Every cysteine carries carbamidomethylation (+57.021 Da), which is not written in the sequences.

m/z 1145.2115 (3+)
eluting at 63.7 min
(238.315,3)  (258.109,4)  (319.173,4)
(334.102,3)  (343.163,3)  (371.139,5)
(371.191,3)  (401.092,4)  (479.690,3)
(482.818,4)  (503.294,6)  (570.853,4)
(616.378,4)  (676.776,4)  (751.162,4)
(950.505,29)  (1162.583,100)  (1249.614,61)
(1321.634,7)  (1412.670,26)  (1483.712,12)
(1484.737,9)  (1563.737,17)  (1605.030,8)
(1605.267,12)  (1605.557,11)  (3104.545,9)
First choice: QEIIAAHSDGLGEQIECVAYSPDGNYLALGSR (0.90)
Modified residues: only the fixed ones
Calculated monoisotopic mass: 3432.6256 Da
Mass error: -3.8 ppm
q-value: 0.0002
Annotated peaks: b2 = 258.109, y3 = 319.173, int DGLG = 343.163, b3 = 371.191, y5 = 503.294, y6 = 616.378, y9 = 950.505, y11 = 1162.583, y12 = 1249.614, b13 = 1321.634, y13 = 1412.670, y14 = 1483.712

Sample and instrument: The biological source of the sample is Schistosoma mansoni. The study maps the proteins of the esophagus and gut of adult Schistosoma mansoni to find vaccine candidates targeted by protective immunity. Dissected esophageal fragments and male heads were compared by shotgun proteomics with the posterior third of the male body, used as a reference proteome for relative quantification. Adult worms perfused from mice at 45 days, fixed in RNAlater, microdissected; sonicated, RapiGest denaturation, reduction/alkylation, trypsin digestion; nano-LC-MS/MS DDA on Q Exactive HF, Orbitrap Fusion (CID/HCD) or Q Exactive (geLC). Conditions of this sample: material: esophageal fragment; time: adult, 45 days after mouse infection. The digest was prepared with trypsin.